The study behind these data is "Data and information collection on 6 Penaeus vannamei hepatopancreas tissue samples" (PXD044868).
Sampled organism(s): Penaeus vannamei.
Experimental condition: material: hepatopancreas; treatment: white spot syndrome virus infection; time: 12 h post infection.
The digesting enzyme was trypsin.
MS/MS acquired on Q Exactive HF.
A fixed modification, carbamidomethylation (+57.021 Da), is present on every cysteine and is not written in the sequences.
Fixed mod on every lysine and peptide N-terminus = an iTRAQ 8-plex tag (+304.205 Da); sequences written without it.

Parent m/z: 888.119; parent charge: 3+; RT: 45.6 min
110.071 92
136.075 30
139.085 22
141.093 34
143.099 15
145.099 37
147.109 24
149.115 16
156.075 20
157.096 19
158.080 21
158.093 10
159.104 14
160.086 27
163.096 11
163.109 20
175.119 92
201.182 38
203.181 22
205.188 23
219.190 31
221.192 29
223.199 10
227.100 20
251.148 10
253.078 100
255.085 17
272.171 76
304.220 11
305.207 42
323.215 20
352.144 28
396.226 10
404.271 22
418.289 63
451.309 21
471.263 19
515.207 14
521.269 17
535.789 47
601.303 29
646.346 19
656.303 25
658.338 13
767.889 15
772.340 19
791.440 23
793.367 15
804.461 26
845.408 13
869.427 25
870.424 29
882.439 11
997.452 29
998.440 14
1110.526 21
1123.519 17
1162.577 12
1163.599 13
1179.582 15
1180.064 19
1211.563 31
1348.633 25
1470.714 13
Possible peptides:
1. IGTVEHEMLHTLGFHHEQSR [0.99]
Modified residues: only the fixed ones | Molecular formula: C109[13C]7H180N35[15N]O34S | Intensity explained: 36% | Backbone bonds with an ion: 12 of 19 | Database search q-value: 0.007 | Protein: Metalloendopeptidase (C7M84_007955, A0A423TAW0) | Location: 100-119
Ions assigned: Imm-H (110.07), y1-NH3 (158.09), y1 (175.12), whole tag (305.21), b1 (418.29), b6^2 (471.26), b7^2 (535.79), b8^2 (601.30), y5 (656.30), b11-H2O^2 (767.89), y6 (793.37), b5 (804.46), p-NH3^3 (882.44), y8 (997.45), y9 (1110.53), y10 (1211.56), y11 (1348.63)